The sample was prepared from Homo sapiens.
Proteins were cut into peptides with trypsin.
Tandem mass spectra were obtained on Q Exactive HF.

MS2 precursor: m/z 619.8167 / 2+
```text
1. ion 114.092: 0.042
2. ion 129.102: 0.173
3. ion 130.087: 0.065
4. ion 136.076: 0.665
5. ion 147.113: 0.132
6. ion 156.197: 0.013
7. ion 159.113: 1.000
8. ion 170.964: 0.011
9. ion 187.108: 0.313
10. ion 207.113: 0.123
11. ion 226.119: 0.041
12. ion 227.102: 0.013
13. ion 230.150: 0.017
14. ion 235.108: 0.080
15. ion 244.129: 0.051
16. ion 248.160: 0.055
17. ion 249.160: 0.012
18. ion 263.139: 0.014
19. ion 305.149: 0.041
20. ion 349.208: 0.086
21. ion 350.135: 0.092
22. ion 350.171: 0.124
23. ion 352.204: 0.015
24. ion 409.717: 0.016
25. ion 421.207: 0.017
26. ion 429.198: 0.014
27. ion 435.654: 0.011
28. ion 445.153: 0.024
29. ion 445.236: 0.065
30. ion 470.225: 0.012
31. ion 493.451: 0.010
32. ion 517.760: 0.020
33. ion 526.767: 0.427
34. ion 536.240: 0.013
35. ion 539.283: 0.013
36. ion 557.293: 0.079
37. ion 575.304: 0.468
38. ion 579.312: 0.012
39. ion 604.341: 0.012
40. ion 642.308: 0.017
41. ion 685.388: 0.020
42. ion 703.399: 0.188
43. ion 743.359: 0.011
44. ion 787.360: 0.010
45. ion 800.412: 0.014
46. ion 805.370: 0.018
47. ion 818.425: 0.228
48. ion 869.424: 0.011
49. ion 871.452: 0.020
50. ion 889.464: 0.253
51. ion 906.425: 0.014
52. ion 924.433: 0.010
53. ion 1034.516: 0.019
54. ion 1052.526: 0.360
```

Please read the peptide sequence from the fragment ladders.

The neutral mass is 1237.619 Da for the 2+ precursor at m/z 619.8167.

y ions in order from the C-terminus, measured from water plus a proton (19.018):
y1 147.113: +128.095 = K
y2 248.160: +101.047 = T
y3 349.208: +101.048 = T
y5 575.304: +226.096 = a gap, perhaps E + P
y6 703.399: +128.095 = K
y7 818.425: +115.026 = D
y8 889.464: +71.039 = A
y9 1052.526: +163.062 = Y
From the last y ion to the intact peptide (MH+): 186.10 = a gap, perhaps S + V

We read the b series from the N-terminus, starting from a proton (1.007):
b2 187.108: +186.101 = a gap, perhaps S + V
b3 350.171: +163.063 = Y
b4 421.207: +71.036 = A
b5 536.240: +115.033 = D

Result: [186.101 Da]YADK[226.096 Da]TTK, incomplete where a mass is shown.

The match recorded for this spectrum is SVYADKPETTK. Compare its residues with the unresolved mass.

186.101 = SV (calculated 186.100)
226.096 = PE (calculated 226.095)
Peptide mass: 1237.619 Da (calculated).

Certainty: 0.99
Explained peaks:
y1-H2O: 129.102
y1-NH3: 130.087
Y immonium: 136.076
y1: 147.113
a2: 159.113
b2: 187.108
internal YA-CO: 207.113
internal PE: 227.102
y2-H2O: 230.150
internal YA: 235.108
internal DK: 244.129
y2: 248.160
internal VY: 263.139
y3: 349.208
internal YAD: 350.135
b3: 350.171
y6²⁺: 352.204
y7²⁺: 409.717
b4: 421.207
internal PETT: 429.198
y8²⁺: 445.236
internal DKPE: 470.225
y9-H2O²⁺: 517.760
y9²⁺: 526.767
b5: 536.240
y5-H2O: 557.293
y5: 575.304
y6-H2O: 685.388
y6: 703.399
y7-H2O: 800.412
y7: 818.425
y8-H2O: 871.452
y8: 889.464
y9-H2O: 1034.516
y9: 1052.526